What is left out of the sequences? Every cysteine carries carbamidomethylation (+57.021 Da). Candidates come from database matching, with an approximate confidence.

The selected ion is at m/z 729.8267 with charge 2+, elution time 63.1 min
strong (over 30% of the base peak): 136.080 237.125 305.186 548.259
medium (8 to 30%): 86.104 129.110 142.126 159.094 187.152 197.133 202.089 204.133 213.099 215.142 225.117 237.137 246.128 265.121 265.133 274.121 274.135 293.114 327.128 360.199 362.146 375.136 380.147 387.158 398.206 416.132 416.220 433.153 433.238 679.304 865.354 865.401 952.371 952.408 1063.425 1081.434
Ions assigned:
| m/z | ion |
|---|---|
| 204.133 | y2 |
| 305.186 | y3 |
| 433.238 | y4 |
| 548.259 | y5 |
| 679.304 | y6 |
| 865.401 | y7 |
| 952.408 | y8 |
| 1081.434 | y9 |
| 215.142 | b2 |
| 416.220 | y4-NH3 |
| 1063.425 | y9-H2O |
| 197.133 | b2-H2O |
| 360.199 | b3-H2O |
| 375.136 | internal-MDQ |
| 380.147 | internal-YES |
| 433.153 | internal-WMD |
| 159.094 | immonium W |
Best match: LTYESWMDQTGK [99%]
PTMs: none
Calculated mass: 1457.6497 Da
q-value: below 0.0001
Source protein: Single-stranded DNA-binding protein (ssb, O25841)
Protein's organism: Helicobacter pylori
Neutral mass: 1457.639 Da
Order not fixed by the main ion series: L1-T2, G11-K12

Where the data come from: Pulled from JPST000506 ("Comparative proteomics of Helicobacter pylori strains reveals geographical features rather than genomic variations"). Experimental condition: organism: Helicobacter pylori. Digestion protease: trypsin.